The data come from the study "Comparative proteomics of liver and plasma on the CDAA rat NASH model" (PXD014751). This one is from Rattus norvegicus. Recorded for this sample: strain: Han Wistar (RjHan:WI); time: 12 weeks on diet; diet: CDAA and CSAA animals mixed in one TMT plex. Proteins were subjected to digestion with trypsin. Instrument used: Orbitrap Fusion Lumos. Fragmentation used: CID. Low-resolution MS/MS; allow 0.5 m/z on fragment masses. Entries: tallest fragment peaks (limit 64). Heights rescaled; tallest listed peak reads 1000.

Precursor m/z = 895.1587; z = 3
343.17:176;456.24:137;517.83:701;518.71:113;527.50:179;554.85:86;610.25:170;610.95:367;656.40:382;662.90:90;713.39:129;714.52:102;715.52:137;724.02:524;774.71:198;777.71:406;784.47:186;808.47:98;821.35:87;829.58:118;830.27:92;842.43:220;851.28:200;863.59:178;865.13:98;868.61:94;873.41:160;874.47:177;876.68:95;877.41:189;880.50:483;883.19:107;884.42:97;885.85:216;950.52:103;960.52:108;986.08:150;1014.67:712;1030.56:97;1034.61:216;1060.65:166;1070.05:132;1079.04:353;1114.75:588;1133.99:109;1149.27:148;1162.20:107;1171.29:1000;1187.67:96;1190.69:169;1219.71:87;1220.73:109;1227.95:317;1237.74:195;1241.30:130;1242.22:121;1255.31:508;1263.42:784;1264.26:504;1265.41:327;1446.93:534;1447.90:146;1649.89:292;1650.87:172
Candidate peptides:
1. [TMT6plex]-IIAEGAN[Ammonia-loss]GPTTPEADK[TMT6plex]IFLER - leaning, 70%
2. another sequence or form - doubtful, 30%
Precursor neutral mass: 2682.454 Da
Peak annotations:
1171.29,y20^2
1014.67,y17^2
517.83,y6^2
1114.75,y19^2
1446.93,y10
724.02,y10^2
1255.31,b20^2
656.40,b4
1079.04,y18^2
1649.89,b15
1034.61,y6
774.71,y11^2
1237.74,b11
784.47,b6
527.50,b3
863.59,b7-H2O
343.17,b1
1650.87,b15+i
1190.69,b19^2
1060.65,b17^2
873.41,y13^2
986.08,y16^2
1447.90,y10+i
456.24,b2
1070.05,y18-H2O^2
713.39,b5
1220.73,y8
1162.20,y20-H2O^2
950.52,y15^2
1219.71,b11-H2O